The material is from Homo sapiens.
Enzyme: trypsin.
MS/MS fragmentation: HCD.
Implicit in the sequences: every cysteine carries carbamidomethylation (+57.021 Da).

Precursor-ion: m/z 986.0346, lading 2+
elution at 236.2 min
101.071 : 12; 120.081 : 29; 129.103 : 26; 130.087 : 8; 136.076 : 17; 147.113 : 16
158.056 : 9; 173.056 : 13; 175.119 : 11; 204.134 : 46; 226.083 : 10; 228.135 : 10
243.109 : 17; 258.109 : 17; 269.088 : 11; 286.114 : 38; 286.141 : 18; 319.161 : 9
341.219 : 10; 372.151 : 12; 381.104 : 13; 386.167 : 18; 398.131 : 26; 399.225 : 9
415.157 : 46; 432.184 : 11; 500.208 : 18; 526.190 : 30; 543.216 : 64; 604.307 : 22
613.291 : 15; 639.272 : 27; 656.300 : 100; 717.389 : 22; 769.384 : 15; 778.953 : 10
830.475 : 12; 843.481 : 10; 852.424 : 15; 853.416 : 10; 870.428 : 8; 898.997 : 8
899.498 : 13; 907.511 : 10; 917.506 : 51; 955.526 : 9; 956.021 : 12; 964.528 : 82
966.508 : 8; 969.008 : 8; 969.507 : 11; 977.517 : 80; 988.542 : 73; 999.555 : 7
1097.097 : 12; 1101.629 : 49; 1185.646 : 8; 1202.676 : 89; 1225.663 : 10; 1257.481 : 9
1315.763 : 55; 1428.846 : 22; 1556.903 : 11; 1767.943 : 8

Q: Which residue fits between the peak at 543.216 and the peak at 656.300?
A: The match is leucine or isoleucine (L/I): gap 113.084, residue mass 113.084.

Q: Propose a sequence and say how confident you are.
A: [Carbamyl]-NQEQLLTLASILREDGK - confident

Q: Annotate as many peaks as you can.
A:
m/z 656.30: b(5)
m/z 1202.68: y(11)
m/z 977.52: p-17^2+
m/z 988.54: y(9)
m/z 543.22: b(4)
m/z 1315.76: y(12)
m/z 917.51: y(8)
m/z 1101.63: y(10)
m/z 204.13: y(2)
m/z 415.16: b(3)
m/z 286.11: b(2)
m/z 526.19: b(4)-17
m/z 639.27: b(5)-17
m/z 398.13: b(3)-17
m/z 129.10: y(1)-18
m/z 717.39: y(6)
m/z 1428.85: y(13)
m/z 604.31: y(5)
m/z 386.17: int QEQ
m/z 258.11: int QE
m/z 147.11: y(1)
m/z 852.42: b(7)-18
m/z 769.38: b(6)
m/z 173.06: int DG
m/z 899.50: y(8)-18
m/z 830.48: y(7)
m/z 101.07: imm. Q
m/z 1556.90: y(14)
m/z 269.09: b(2)-17
m/z 907.51: y(16)^2+
m/z 843.48: y(15)^2+
m/z 778.95: y(14)^2+
m/z 319.16: y(3)
m/z 158.06: b(1)
m/z 899.00: y(16)-17^2+
m/z 870.43: b(7)
m/z 130.09: y(1)-17
m/z 1185.65: y(11)-17

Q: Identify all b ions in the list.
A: b1, b2, b3, b4, b5, b6 and b7.

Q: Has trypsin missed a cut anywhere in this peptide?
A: Total missed: 1 (after R13).

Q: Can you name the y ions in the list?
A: y1, y2, y3, y5, y6, y7, y8, y9, y10, y11, y12, y13, y14, y15 and y16.